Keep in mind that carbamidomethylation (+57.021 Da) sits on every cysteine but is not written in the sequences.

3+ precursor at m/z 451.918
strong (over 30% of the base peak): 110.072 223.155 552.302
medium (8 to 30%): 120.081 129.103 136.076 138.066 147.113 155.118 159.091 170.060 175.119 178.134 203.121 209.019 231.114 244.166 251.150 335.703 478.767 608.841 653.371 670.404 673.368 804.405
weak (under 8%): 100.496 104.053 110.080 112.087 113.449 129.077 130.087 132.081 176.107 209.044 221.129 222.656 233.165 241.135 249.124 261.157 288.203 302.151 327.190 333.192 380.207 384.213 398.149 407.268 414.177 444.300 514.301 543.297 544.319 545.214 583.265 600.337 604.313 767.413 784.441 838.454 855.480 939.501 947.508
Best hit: HIFTANPELRR (secure, 99%)
Formula: C60H96N20O16
Calculated monoisotopic mass: 1352.7313 Da
Matched intensity: 65%
Protein: Globin domain-containing protein (M513_08748, A0A085N7E6)
Position in protein: 27-37
Species: Trichuris suis
Residues the ladder does not order: P7-E8, L9-R10
Peaks accounted for: 110.072 = imm(H), 112.087 = imm(R-NH3), 120.081 = imm(F), 175.119 = y1, 221.129 = int(FT-CO), 222.656 = y3²⁺, 223.155 = a2, 231.114 = int(FT-H2O), 233.165 = int(IF-CO), 241.135 = b4-H2O²⁺, 249.124 = int(FT), 251.150 = b2, 261.157 = int(IF), 327.190 = y5-NH3²⁺, 335.703 = y5²⁺, 380.207 = b3-H2O, 384.213 = y6-NH3²⁺, 444.300 = y3, 478.767 = y8²⁺, 543.297 = y9-H2O²⁺, 552.302 = y9²⁺, 600.337 = y10-NH3²⁺, 608.841 = y10²⁺, 653.371 = y5-NH3, 670.404 = y5, 767.413 = y6-NH3, 784.441 = y6, 838.454 = y7-NH3, 855.480 = y7, 939.501 = y8-NH3

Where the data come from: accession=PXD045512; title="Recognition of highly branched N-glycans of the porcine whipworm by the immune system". The origin of the sample is Trichuris suis. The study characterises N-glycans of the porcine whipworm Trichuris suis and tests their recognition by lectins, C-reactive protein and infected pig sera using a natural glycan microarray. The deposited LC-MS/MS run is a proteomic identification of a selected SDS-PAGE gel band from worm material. enzyme=trypsin. The mass spectrometer was Q Exactive.